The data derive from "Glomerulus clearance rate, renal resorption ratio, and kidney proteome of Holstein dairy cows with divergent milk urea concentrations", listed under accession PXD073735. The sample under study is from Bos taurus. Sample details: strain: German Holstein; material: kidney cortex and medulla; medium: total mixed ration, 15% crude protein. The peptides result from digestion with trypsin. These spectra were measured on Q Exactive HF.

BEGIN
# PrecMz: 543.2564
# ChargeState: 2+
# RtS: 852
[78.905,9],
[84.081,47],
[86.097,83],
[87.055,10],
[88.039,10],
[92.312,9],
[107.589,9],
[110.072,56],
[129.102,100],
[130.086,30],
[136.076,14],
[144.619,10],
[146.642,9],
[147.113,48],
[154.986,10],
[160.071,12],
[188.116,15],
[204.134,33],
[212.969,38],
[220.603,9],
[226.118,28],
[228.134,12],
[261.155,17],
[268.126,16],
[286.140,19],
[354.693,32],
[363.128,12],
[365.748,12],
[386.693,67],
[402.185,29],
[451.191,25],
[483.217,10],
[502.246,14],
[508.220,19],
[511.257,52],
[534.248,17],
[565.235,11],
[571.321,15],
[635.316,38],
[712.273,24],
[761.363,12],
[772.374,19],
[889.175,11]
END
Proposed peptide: (fo)-EGVHGGM(ox)INK (prob. 80%)
Observed mass: 1084.498 Da
Fragment matches:
* 129.102 = y1-H2O+
* 86.097 = imm L/I
* 386.693 = y7++
* 110.072 = imm H
* 511.257 = precursor-CH4SO++
* 147.113 = y1+
* 84.081 = imm K-NH3
* 635.316 = y6+
* 354.693 = y7-CH4SO++
* 130.086 = y1-NH3+
* 451.191 = b4+
* 712.273 = b7+
* 772.374 = y7+
* 286.140 = a3+
* 508.220 = b5+
* 534.248 = precursor-H2O++
* 261.155 = y2+
* 571.321 = y6-CH4SO+
* 228.134 = int IN
* 565.235 = b6+
* 87.055 = imm N